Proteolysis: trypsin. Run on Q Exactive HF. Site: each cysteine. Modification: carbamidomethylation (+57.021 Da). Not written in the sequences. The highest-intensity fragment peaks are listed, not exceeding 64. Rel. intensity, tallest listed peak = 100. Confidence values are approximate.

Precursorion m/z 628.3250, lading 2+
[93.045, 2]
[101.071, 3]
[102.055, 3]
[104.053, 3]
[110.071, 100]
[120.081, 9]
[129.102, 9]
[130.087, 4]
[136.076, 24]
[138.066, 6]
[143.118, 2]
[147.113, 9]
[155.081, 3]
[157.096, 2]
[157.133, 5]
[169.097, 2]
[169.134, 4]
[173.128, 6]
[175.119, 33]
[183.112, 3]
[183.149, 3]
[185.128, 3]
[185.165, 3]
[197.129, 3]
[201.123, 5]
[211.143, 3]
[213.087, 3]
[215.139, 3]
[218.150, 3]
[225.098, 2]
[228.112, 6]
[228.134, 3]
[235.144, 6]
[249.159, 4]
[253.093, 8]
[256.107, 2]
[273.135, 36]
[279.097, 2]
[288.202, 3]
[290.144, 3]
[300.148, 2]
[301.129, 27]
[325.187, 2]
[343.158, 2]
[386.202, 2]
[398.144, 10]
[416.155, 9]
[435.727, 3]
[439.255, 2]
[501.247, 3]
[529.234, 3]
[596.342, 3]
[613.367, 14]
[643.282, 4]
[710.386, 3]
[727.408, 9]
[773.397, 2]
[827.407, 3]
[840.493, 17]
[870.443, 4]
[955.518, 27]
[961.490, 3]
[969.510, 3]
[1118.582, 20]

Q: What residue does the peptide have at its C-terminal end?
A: R, arginine.

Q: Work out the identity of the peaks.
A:
175.119 → y1 +R
290.144 → y2 +D
613.367 → y5 +PII
727.408 → y6 +N
840.493 → y7 +I
955.518 → y8 +D
1118.582 → y9 +Y
301.129 → b2 +HY
416.155 → b3 +D
643.282 → b5 +IN
386.202 → y3-NH3
596.342 → y5-NH3
710.386 → y6-NH3
398.144 → b3-H2O
273.135 → a2
183.149 → int PI-CO
211.143 → int PI
228.134 → int IN
279.097 → int YD
325.187 → int INP
343.158 → int DIN
439.255 → int PIID
110.071 → H immonium
136.076 → Y immonium

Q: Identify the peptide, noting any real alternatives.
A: HYDINPIIDR
Certainty: high, 99%